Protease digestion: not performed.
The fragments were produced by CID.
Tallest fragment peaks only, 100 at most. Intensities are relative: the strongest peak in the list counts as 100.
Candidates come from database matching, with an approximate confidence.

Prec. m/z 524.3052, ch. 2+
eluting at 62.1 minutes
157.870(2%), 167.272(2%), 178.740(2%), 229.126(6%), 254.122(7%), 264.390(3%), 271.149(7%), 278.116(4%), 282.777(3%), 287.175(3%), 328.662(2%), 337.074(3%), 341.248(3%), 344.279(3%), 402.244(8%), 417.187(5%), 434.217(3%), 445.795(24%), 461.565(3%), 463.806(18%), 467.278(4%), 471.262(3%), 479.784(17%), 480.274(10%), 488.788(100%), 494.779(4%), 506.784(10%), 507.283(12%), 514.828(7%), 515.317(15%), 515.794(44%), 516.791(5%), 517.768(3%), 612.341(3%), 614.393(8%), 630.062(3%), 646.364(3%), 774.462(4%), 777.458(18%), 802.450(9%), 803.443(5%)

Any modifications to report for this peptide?
No, nothing to report.

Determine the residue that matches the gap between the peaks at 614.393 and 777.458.
Subtraction gives 163.065, which matches the residue mass of tyrosine (Y) (163.063).

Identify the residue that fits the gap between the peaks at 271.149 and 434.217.
The gap equals 163.068 and corresponds to tyrosine (Y), which has a residue mass of 163.063.

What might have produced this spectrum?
{"NRYVLGVRA": "high"}

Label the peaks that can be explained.
parent-NH3 2+ 515.794; y(7) 777.458; b(8) 2+ 479.784; b(7) 802.450; y(6) 614.393; y(4) 402.244; b(2)-NH3 254.122; b(2) 271.149; y(2)-NH3 229.126; b(3)-NH3 417.187; y(8) 2+ 467.278; a(7) 774.462; b(5) 646.364; b(3) 434.217; b(8)-NH3 2+ 471.262